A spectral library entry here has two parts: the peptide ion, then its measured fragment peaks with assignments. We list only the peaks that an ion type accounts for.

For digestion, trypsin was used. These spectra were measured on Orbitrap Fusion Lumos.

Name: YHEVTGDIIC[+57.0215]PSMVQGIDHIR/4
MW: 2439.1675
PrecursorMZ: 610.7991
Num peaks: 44
167.081 5 internal-PS-H2O
175.119 9 y(1)
185.092 7 internal-PS
219.080 5 internal-SM
228.134 3 internal-VQ
267.109 3 internal-HE
288.203 4 y(2)
298.122 7 internal-PSM-H2O
301.130 17 b(2)
316.133 12 internal-PSM
327.113 3 internal-C[+57.0215]PS-H2O
345.123 7 internal-C[+57.0215]PS
371.176 7 internal-IC[+57.0215]P
387.205 6 internal-IIC[+57.0215]
411.219 4 y(7)-NH3²⁺
415.200 8 internal-PSMV
425.262 27 y(3)
430.171 28 b(3)
476.162 4 internal-C[+57.0215]PSM
529.241 17 b(4)
540.289 18 y(4)
543.261 3 internal-PSMVQ
617.819 3 y(11)-H2O²⁺
618.316 4 y(11)-NH3²⁺
630.288 7 b(5)
653.372 5 y(5)
687.307 6 b(6)
710.393 57 y(6)
784.332 5 b(7)-H2O
802.332 76 b(7)
820.441 7 y(7)-H2O
821.428 24 y(7)-NH3
838.453 52 y(7)
887.424 12 a(8)
897.408 3 b(8)-H2O
915.419 74 b(8)
920.498 4 y(8)-NH3
937.522 49 y(8)
1028.505 22 b(9)
1068.559 26 y(9)
1155.596 48 y(10)
1252.639 100 y(11)
1394.660 13 y(12)-H2O
1412.675 44 y(12)
ID confidence: almost certain, 99%